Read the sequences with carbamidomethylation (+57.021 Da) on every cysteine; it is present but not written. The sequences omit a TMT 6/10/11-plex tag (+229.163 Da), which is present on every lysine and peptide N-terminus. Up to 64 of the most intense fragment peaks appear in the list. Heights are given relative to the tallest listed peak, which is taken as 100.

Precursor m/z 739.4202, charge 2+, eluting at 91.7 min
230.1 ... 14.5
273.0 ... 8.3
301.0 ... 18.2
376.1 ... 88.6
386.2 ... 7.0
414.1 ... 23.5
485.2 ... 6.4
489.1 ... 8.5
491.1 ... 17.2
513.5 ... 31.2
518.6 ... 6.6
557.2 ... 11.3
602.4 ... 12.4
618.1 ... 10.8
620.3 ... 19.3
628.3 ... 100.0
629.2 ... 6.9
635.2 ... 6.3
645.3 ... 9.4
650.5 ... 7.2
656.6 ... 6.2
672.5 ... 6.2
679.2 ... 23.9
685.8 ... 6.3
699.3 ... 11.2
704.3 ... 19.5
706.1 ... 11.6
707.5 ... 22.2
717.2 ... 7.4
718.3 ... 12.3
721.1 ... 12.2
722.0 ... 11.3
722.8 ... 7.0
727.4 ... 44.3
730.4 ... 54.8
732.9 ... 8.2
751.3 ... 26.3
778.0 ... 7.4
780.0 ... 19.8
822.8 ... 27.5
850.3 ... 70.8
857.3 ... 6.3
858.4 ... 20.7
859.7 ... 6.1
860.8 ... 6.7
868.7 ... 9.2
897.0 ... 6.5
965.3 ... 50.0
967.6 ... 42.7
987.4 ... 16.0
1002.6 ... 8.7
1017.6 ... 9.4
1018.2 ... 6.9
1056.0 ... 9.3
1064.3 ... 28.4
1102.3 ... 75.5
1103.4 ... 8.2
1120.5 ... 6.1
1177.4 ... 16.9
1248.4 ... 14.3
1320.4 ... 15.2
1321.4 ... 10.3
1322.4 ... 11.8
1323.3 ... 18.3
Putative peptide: ALVDVMEDK
ID confidence: almost certain
Lower-ranked matches: none
Modified residues: only the fixed ones
Calculated monoisotopic mass: 1476.8264 Da
Error: -0.3 ppm
Explained intensity: 61%
Cleavages seen: 8 of 8
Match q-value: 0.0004
Source protein: L-lactate dehydrogenase A chain (Ldha, P06151)
Protein positions: 49-57
Measured neutral mass: 1476.826 Da
Termini: one end was not made by the enzyme
Matched peaks:
273.0: a1
301.0: b1
376.1: y1
386.2: a2
414.1: b2
485.2: a3
491.1: y2
513.5: b3
620.3: y3
628.3: b4
629.2: b4 isotope
699.3: a5
727.4: b5
730.4: parent-H2O++
751.3: y4
850.3: y5
858.4: b6
965.3: y6
987.4: b7
1064.3: y7
1102.3: b8
1103.4: b8 isotope
1177.4: y8

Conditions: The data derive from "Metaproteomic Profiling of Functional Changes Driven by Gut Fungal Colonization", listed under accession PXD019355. The sample was taken from Mus musculus. The sample: material: jejunal tissue. Cleaved with trypsin. These are CID spectra acquired on Orbitrap Fusion Lumos. The fragment scans are low resolution (about ±0.5 m/z).